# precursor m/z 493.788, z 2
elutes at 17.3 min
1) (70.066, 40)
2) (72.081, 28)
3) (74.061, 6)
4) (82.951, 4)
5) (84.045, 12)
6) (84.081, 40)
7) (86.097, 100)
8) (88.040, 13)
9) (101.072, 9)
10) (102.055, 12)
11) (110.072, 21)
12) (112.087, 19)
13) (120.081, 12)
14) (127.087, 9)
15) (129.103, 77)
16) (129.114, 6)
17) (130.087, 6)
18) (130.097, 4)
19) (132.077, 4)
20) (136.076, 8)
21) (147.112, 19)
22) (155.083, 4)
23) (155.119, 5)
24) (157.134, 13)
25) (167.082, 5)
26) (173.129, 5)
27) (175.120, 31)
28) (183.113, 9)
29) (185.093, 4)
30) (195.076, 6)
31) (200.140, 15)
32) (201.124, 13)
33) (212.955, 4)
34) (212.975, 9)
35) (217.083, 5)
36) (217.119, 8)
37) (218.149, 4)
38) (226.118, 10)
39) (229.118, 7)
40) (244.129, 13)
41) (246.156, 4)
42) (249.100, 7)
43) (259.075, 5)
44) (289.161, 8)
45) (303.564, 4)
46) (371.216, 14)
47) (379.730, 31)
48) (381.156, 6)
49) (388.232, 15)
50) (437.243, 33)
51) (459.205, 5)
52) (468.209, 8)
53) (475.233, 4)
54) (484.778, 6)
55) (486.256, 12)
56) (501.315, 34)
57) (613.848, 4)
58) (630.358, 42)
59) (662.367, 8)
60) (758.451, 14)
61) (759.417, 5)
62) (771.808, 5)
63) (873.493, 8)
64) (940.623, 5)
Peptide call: IDKELVNR 0.90
From protein: Tryptophan--tRNA ligase, cytoplasmic (WARS1, P17248)
Protein positions: 117-124
Measured neutral mass: 985.561 Da
Stretches of unproven order: none
Peak labels: imm V (72.08), imm E-H2O (84.05), imm K-NH3 (84.08), imm L/I (86.10), imm D (88.04), imm E (102.06), imm R-NH3 (112.09), imm R (129.11), y1 (175.12), a2 (201.12), b2 (229.12), int. DK (244.13), y2 (289.16), y6-NH3^2+ (371.22), y6^2+ (379.73), y3 (388.23), y7^2+ (437.24), parent-H2O^2+ (484.78), b4 (486.26), y4 (501.32), y5 (630.36), y6 (758.45)

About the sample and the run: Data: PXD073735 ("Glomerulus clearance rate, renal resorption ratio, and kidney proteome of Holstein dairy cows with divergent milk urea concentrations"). Species of origin: Bos taurus. Sample details: strain: German Holstein; material: kidney cortex and medulla; medium: total mixed ration, 15% crude protein. The digesting enzyme was trypsin. Acquisition was done on Q Exactive HF.